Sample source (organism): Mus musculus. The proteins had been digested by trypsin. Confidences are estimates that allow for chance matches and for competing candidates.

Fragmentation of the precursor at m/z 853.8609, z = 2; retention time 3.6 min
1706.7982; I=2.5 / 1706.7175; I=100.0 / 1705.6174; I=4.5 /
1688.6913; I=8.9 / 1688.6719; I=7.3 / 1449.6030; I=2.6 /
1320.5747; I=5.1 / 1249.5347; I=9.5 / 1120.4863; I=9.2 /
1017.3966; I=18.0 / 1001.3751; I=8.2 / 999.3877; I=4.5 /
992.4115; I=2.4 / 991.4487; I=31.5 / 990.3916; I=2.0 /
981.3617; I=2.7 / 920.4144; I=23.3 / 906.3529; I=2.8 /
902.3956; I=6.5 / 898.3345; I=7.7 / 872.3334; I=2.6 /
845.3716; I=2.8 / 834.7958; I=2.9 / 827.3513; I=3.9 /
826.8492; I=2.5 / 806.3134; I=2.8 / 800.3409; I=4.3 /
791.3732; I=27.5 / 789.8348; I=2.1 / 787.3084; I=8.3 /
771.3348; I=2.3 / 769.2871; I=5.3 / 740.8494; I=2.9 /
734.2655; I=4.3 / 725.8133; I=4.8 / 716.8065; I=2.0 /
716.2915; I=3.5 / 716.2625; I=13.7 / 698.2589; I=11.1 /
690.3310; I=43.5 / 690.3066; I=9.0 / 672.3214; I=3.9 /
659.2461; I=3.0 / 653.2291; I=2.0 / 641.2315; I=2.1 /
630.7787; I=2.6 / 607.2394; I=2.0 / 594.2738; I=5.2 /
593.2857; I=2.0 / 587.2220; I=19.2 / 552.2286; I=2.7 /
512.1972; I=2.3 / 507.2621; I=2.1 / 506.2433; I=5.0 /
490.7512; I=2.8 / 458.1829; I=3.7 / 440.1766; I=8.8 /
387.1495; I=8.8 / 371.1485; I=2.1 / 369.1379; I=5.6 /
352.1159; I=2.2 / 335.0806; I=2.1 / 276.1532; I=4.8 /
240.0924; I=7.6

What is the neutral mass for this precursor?
1705.707 Da, from (m/z − 1.00728) × 2.

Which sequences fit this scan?
* EQEAEEAETPSTEEK, 99%

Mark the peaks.
b(2)-H2O = 240.09, y(2) = 276.15, b(3)-H2O = 369.14, b(3) = 387.15, b(4)-H2O = 440.18, b(4) = 458.18, y(4) = 506.24, y(10)-NH3²⁺ = 552.23, b(5) = 587.22, y(6)-H2O = 672.32, y(6) = 690.33, b(6)-H2O = 698.26, b(6) = 716.26, y(13)-NH3²⁺ = 716.81, b(7)-H2O = 769.29, b(7) = 787.31, y(7) = 791.37, b(8)-H2O = 898.33, y(8)-H2O = 902.40, y(8) = 920.41, y(9) = 991.45, b(9)-H2O = 999.39, b(9) = 1017.40, y(10) = 1120.49, y(11) = 1249.53, y(12) = 1320.57, y(13) = 1449.60, precursor = 1706.72

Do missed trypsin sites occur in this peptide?
None.

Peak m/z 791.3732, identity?
What appears at m/z 791.3732 is y(7), namely the last 7 residues (TPSTEEK), charge 1+.

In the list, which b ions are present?
b3, b4, b5, b6, b7 and b9.